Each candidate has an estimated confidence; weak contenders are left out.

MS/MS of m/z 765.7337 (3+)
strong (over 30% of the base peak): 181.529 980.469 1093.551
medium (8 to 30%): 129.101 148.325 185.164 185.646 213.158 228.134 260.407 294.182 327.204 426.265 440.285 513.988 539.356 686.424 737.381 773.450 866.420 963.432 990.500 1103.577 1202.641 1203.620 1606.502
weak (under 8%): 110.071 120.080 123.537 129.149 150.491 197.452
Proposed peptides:
- IVINVFSSENVINENTDIFK - 0.99
Monoisotopic mass: 2294.1794 Da; Precursor mass error: -0.1 ppm; Intensity explained: 74%; Cleavages seen: 11 of 19; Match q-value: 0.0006; Measured neutral mass: 2294.179 Da
Marked peaks:
294.182,y2
737.381,y6
866.420,y7
980.469,y8
1093.551,y9
213.158,b2
440.285,b4
539.356,b5
686.424,b6
773.450,b7
1103.577,b10
1202.641,b11
129.101,y1-H2O
963.432,y8-NH3
185.164,a2
228.134,int. IN
327.204,int. VIN
120.080,F immonium

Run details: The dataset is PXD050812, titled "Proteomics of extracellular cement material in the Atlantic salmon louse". Sample source (organism): Lepeophtheirus salmonis. Cement dissected from adult female lice, SDS-PAGE with colloidal Coomassie, 100 kDa band excised, in-gel reduction, alkylation and trypsin digestion; nanoLC C18 Orbitrap Eclipse with FAIMS, DDA. Sample details: material: cement (egg string material); time: adult female; extract: SDS-PAGE gel band at 100 kDa. The proteins underwent trypsin digestion. Fragmentation by HCD; spectra measured on Orbitrap Eclipse.